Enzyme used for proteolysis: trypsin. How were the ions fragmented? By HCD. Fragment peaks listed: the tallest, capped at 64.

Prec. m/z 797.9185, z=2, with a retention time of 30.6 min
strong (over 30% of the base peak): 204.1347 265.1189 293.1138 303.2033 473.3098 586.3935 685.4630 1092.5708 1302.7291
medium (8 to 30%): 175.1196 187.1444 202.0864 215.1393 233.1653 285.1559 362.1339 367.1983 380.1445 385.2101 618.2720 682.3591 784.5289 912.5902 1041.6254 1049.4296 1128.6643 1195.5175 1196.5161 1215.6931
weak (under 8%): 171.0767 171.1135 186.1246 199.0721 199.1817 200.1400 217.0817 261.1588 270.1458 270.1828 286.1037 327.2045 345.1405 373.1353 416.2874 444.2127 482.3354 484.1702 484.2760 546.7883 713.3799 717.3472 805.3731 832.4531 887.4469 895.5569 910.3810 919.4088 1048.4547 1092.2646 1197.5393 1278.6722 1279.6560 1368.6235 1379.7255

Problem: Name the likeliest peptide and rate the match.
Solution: YESSSEQVVIGIVGK
ID confidence: 99%
Other contenders: -

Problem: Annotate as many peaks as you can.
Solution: 204.1347: y2; 303.2033: y3; 416.2874: y4; 473.3098: y5; 586.3935: y6; 685.4630: y7; 784.5289: y8; 912.5902: y9; 1041.6254: y10; 1128.6643: y11; 1215.6931: y12; 1302.7291: y13; 293.1138: b2; 380.1445: b3; 910.3810: b8; 186.1246: y2-H2O; 895.5569: y9-NH3; 362.1339: b3-H2O; 265.1189: a2; 171.1135: int IG; 199.0721: int ES-H2O; 217.0817: int ES; 270.1828: int VIG; 327.2045: int QVV; 345.1405: int SEQ; 444.2127: int SEQV

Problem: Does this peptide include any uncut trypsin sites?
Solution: It has none.

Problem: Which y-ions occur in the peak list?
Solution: y2, y3, y4, y5, y6, y7, y8, y9, y10, y11, y12 and y13.

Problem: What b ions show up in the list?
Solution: b2, b3 and b8.